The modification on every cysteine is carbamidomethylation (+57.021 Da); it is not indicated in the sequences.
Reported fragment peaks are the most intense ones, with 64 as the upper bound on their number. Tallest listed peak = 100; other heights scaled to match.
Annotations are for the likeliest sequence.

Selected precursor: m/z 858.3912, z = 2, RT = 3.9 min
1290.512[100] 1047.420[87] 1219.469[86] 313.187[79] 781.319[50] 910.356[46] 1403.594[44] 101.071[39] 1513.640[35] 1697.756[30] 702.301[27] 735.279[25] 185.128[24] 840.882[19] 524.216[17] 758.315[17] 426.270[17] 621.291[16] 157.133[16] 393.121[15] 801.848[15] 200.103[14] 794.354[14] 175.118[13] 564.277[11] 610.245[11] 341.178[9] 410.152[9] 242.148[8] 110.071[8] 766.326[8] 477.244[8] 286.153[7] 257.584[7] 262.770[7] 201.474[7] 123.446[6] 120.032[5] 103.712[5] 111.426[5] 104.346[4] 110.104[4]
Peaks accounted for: y1+ +R 175.118, y4+ +SSQ 477.244, y5+ +S 564.277, y6+ +G 621.291, y7+ +C 781.319, y8+ +E 910.356, y9+ +H 1047.420, y9++ 524.216, y11+ +GD 1219.469, y11++ 610.245, y12+ +A 1290.512, y13+ +L 1403.594, y13++ 702.301, y14++ +Q 766.326, y15++ +A 801.848, b2+ +LA 185.128, b3+ +Q 313.187, b4+ +L 426.270, y2-NH3+ 286.153, y14-H2O+ 1513.640, a2+ 157.133, AQ internal 200.103, QL internal 242.148, Q immonium 101.071, H immonium 110.071
Top hit: LAQLAGDHECGSSSQR
Probability correct: 80%
Also possible: LAQIAGDHECGSSSQR, 20%
I/L variants: identical fragment masses.

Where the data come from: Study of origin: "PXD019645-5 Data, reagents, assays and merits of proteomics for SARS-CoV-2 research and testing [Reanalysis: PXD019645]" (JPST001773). Proteins were proteolysed with trypsin. The data come from Orbitrap Fusion Lumos.